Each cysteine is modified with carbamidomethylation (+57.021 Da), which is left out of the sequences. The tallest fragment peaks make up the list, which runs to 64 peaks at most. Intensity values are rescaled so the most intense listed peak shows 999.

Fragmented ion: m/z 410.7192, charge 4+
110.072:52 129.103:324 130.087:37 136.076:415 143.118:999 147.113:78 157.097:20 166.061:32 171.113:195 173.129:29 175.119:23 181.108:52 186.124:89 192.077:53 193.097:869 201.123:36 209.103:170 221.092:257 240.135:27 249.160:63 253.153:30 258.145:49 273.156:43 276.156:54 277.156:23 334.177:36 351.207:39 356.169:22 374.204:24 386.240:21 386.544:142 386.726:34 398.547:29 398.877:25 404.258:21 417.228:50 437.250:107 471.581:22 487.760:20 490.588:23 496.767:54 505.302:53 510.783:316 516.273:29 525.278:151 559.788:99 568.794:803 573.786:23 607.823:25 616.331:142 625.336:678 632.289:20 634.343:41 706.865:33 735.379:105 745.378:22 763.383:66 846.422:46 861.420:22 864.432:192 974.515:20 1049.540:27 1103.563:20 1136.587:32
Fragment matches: 147.113 (y1 +K), 276.156 (y2 +E), 505.302 (y4 +TK), 253.153 (y4^2), 634.343 (y5 +E), 763.383 (y6 +E), 864.432 (y7 +T), 496.767 (y8^2 +K), 1049.540 (y9 +G), 525.278 (y9^2), 1136.587 (y10 +S), 568.794 (y10^2), 625.336 (y11^2 +L), 417.228 (y11^3), 706.865 (y12^2 +Y), 471.581 (y12^3), 735.379 (y13^2 +G), 490.588 (y13^3), 171.113 (b2 +AV), 129.103 (y1-H2O), 130.087 (y1-NH3), 258.145 (y2-H2O), 386.240 (y3-H2O), 616.331 (y5-H2O), 745.378 (y6-H2O), 846.422 (y7-H2O), 974.515 (y8-H2O), 487.760 (y8-H2O^2), 516.273 (y9-H2O^2), 559.788 (y10-H2O^2), 143.118 (a2), 157.097 (int. VG), 173.129 (int. LS-CO), 186.124 (int. GK), 193.097 (int. GY-CO), 201.123 (int. LS), 221.092 (int. GY), 249.160 (int. YL-CO), 273.156 (int. SGK), 277.156 (int. YL), 334.177 (int. GYL), 374.204 (int. SGKT), 136.076 (imm. Y)
Proposed sequence: AVGYLSGKTEETKEK
Est. probability: 99%
Alternative assignments: none found
Mods: none
Formula: C71H118N18O26
Calculated monoisotopic mass: 1638.8465 Da
Intensity explained: 84%
Measured neutral mass: 1638.848 Da

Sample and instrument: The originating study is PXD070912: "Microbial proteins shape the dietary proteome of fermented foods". The enzyme used for digestion was trypsin. MS2 spectra: HCD, acquired on Orbitrap Exploris 480.